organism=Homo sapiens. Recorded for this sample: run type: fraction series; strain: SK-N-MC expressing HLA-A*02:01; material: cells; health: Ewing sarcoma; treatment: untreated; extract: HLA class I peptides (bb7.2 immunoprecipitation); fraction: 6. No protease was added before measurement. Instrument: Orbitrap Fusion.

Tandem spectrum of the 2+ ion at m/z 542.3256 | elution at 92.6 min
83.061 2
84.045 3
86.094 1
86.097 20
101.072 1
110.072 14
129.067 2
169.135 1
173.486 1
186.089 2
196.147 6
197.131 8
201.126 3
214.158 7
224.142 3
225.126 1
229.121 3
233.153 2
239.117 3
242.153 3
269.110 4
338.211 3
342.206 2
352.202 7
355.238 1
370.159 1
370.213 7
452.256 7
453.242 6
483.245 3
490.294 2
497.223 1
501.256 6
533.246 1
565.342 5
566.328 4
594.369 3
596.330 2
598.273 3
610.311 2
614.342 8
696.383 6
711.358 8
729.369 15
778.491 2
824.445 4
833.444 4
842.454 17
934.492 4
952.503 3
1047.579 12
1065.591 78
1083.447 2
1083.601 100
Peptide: GQLPVVAISLS (confidence 0.45)
Peak identities: 84.045 -> Q-NH3 immonium, 86.097 -> L/I immonium, 101.072 -> Q immonium, 186.089 -> b2, 201.126 -> y2-H2O, 490.294 -> y5, 594.369 -> b6, 778.491 -> b8